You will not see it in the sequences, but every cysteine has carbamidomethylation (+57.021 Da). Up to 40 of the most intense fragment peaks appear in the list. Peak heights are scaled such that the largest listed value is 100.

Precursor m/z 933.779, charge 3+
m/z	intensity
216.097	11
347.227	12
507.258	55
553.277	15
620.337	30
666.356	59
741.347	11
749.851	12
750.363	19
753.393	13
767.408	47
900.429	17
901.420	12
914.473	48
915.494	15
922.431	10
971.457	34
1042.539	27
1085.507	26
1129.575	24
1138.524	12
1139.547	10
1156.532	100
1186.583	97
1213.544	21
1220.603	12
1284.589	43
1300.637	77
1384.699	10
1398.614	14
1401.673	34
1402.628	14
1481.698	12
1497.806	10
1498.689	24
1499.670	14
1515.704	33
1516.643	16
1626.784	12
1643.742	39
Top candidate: HTGSGILSM(+15.99)ANAGANTNGSQFFICTVK
Confidence: almost certain
Other possibilities: none close
Mods: oxidation on M9; Elemental formula: C118H187N35O40S2; Calculated monoisotopic mass: 2798.3116 Da; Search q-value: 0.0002; Precursor neutral mass: 2798.315 Da
What each peak is: 347.227 [y3 +TVK]; 507.258 [y4 +C]; 620.337 [y5 +I]; 767.408 [y6 +F]; 914.473 [y7 +F]; 1042.539 [y8 +Q]; 1129.575 [y9 +S]; 1186.583 [y10 +G]; 1300.637 [y11 +N]; 1401.673 [y12 +T]; 1515.704 [y13 +N]; 553.277 [b6]; 666.356 [b7 +L]; 753.393 [b8 +S]; 900.429 [b9 +M(+15.99)]; 971.457 [b10 +A]; 1085.507 [b11 +N]; 1156.532 [b12 +A]; 1213.544 [b13 +G]; 1284.589 [b14 +A]; 1499.670 [b16 +NT]; 750.363 [b16++]; 1498.689 [y13-NH3]; 749.851 [y13-NH3++]; 1626.784 [y15-NH3]; 1138.524 [b12-H2O]; 1220.603 [b14-CH4SO]; 1481.698 [b16-H2O]; 741.347 [b16-H2O++]; 216.097 [internal NT]

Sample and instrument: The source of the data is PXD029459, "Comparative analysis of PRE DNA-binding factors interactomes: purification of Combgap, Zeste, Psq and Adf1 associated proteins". This one is from Drosophila melanogaster. The sample: strain: S2 cells; material: nuclear extract; extract: immunoprecipitation eluate. Digestion: trypsin. Acquired on Orbitrap Fusion Lumos.